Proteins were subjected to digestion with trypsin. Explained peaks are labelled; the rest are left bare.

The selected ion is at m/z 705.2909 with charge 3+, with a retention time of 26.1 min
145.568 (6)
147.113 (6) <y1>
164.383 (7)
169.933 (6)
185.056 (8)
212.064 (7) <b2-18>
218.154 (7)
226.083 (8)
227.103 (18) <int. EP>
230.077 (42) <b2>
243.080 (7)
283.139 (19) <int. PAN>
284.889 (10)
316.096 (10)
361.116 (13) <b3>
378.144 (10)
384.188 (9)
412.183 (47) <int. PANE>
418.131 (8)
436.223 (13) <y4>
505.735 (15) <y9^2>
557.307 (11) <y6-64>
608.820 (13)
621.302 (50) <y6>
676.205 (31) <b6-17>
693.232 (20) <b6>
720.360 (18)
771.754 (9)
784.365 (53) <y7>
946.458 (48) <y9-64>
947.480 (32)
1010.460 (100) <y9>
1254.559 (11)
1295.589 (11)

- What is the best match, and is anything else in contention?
  DNMQGM[Oxidation]PANEPEYGQAM[Oxidation]AK - 95%

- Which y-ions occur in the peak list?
  y1, y4, y6, y7 and y9.

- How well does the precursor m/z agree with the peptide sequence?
  Error -2.0 ppm vs. calculated m/z 705.2923.